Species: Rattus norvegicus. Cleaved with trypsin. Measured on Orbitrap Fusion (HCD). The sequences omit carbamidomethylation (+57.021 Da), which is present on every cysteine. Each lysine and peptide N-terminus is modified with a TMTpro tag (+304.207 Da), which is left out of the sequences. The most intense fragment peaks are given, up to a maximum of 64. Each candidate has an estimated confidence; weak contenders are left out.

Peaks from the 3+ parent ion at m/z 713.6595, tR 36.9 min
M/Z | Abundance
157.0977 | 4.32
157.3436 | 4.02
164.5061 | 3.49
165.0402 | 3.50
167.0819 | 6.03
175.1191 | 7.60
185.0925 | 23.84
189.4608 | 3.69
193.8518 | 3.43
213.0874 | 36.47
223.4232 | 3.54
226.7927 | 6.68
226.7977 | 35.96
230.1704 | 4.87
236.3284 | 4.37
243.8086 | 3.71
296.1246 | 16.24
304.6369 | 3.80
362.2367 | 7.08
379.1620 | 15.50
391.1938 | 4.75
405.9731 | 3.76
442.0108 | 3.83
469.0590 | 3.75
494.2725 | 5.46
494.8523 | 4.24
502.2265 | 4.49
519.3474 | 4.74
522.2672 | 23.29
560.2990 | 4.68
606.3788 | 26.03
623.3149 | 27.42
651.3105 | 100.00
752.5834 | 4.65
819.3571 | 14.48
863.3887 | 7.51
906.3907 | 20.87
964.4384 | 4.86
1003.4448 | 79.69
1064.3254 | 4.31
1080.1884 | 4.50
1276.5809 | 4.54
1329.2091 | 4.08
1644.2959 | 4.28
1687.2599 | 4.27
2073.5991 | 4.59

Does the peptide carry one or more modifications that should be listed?
None.

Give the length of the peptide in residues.
17 residues long.

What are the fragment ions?
internal PS-CO	157.0977
internal PS-H2O	167.0819
y1	175.1191
internal PS	185.0925
internal PD	213.0874
b1	362.2367
y3	391.1938
a2	494.2725
y9++	502.2265
b2	522.2672
a3	623.3149
b3	651.3105
y7	819.3571
b5	863.3887
y8	906.3907
b6	964.4384
y9	1003.4448
y12	1276.5809

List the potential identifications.
GCEPDTTAPSGQNESER, probability 99%

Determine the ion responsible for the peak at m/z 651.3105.
m/z 651.3105 corresponds to b3, i.e. the first 3 residues (GCE), charge 1+.